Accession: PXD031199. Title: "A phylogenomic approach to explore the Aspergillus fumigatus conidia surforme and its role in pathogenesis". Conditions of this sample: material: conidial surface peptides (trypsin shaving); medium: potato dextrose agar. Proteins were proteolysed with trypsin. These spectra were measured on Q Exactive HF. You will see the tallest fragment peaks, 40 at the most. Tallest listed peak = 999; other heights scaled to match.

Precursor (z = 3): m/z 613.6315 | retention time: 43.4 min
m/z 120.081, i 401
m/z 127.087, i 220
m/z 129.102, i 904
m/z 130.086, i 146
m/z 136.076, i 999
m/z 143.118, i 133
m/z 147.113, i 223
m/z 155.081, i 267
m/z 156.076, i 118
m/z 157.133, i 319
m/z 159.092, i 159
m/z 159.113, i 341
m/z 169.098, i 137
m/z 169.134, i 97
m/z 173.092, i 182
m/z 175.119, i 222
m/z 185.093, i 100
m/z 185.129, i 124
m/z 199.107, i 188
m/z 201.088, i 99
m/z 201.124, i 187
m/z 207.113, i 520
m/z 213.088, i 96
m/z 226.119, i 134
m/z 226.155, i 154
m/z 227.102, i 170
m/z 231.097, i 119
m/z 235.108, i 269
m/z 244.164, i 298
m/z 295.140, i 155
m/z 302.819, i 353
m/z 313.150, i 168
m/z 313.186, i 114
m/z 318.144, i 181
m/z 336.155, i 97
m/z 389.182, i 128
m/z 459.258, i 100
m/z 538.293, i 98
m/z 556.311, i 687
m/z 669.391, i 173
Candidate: AYTAYGPESTELPTNPK (90%)
Modifications: none
Backbone bonds with an ion: 7 of 16
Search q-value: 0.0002
Residues whose order the peaks leave open: A1-Y2, A4-E11, T14-N15
Peak labels: 147.11 [y_1]; 244.16 [y_2]; 459.26 [y_4]; 556.31 [y_5]; 669.39 [y_6]; 235.11 [b_2]; 336.16 [b_3]; 129.10 [y_1-H2O]; 130.09 [y_1-NH3]; 226.16 [y_2-H2O]; 538.29 [y_5-H2O]; 318.14 [b_3-H2O]; 389.18 [b_4-H2O]; 207.11 [a_2]; 127.09 [int(GP-CO)]; 155.08 [int(GP)]; 173.09 [int(TA)]; 199.11 [int(PT)]; 213.09 [int(TE-H2O)]; 227.10 [int(PE)]; 231.10 [int(TE)]; 295.14 [int(PTN-H2O)]; 313.15 [int(PTN)]; 136.08 [imm Y]